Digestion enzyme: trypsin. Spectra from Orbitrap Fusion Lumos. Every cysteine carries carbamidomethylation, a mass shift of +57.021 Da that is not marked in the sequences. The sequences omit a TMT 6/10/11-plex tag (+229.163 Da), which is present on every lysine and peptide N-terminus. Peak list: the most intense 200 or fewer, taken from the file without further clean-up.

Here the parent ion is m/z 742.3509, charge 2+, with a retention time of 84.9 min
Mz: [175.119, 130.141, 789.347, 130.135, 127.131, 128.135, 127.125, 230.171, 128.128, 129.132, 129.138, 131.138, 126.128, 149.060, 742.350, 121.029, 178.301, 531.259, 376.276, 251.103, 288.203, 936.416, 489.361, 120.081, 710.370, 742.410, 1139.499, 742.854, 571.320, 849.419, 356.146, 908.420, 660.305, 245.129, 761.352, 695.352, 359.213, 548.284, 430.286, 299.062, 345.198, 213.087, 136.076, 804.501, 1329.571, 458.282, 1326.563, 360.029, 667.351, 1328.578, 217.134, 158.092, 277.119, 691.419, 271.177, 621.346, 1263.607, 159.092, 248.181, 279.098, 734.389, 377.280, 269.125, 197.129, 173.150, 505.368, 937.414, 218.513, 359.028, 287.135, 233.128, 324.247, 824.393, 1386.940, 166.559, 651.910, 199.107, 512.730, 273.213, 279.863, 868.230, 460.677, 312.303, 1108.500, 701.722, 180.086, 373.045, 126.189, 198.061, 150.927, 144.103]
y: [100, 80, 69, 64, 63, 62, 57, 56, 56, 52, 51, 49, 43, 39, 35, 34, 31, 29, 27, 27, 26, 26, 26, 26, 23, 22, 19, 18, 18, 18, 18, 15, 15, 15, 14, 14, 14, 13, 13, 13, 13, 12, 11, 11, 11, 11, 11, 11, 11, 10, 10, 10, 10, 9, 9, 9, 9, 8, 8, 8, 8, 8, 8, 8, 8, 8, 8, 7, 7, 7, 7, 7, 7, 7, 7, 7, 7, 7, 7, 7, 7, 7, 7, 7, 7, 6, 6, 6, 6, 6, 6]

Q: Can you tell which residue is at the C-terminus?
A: R = arginine.

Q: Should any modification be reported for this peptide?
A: No, none to report.

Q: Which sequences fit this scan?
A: DGEEEFPFER
Estimated probability: 99%

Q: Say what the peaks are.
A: y1 = 175.119, tag reporter = 130.141, b5 = 789.347, tag reporter = 130.135, tag reporter = 127.131, tag reporter = 128.135, tag reporter = 127.125, whole tag = 230.171, tag reporter = 128.128, tag reporter = 129.132, tag reporter = 129.138, tag reporter = 131.138, tag reporter = 126.128, prec(2+) = 742.350, b3 = 531.259, b6 = 936.416, imm F = 120.081, y9 = 1139.499, prec(2+)+i = 742.854, a6 = 908.420, b4 = 660.305, a5 = 761.352, y5 = 695.352, y4 = 548.284, b1 = 345.198, y1-NH3 = 158.092, b6+i = 937.414, y2-NH3 = 287.135, y6 = 824.393

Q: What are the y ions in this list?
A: y1, y4, y5, y6 and y9.

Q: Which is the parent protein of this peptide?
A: Gametogenetin-binding protein 2 (Ggnbp2, Q5SV77), residues 10 to 19.